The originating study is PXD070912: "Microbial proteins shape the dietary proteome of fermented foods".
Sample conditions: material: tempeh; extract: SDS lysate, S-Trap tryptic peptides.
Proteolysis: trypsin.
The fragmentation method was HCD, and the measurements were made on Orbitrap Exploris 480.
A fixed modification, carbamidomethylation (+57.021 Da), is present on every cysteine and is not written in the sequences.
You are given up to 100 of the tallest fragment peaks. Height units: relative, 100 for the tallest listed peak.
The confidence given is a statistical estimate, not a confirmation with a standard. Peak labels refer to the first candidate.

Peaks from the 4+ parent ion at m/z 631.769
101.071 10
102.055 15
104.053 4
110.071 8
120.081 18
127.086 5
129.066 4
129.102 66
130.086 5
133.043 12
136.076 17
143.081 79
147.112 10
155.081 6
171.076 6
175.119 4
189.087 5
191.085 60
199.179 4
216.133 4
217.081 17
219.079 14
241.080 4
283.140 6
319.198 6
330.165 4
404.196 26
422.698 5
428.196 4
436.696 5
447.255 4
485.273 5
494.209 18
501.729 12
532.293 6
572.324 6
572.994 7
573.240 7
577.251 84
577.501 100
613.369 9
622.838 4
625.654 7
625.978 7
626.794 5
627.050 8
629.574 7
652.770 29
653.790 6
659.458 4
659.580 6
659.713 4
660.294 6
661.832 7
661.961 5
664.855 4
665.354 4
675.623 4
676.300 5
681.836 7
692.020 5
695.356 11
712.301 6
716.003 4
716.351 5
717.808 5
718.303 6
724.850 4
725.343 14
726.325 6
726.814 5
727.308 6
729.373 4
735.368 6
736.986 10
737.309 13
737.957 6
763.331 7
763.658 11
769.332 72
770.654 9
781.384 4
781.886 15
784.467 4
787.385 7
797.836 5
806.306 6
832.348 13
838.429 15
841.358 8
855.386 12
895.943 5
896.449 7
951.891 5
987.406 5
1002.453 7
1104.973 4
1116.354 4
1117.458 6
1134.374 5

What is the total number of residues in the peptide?
It contains 20 residues.

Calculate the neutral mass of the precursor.
From (m/z − 1.00728) × 4 we get 2523.047 Da.

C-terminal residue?
Lysine, symbol K.

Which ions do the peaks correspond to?
147.112 y1 +K, 404.196 y3 +PC, 532.293 y4 +K, 695.356 y5 +Y, 855.386 y6 +C, 428.196 y6^2, 1002.453 y7 +F, 501.729 y7^2, 660.294 y10^2 +TTD, 717.808 y11^2 +D, 1104.973 y17^2, 736.986 y17^3, 769.332 y18^3 +P, 577.251 y18^4, 219.079 b2 +SM, 129.102 y1-H2O, 130.086 y1-NH3, 191.085 a2, 283.140 int PGQ, 330.165 int LDT, 101.071 immonium Q, 104.053 immonium M, 120.081 immonium F, 133.043 immonium C(cam), 136.076 immonium Y, 577.501 y18^4 iso1

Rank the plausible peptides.
SMPGQCRCLDTTDFCYKPCK
Match confidence: confident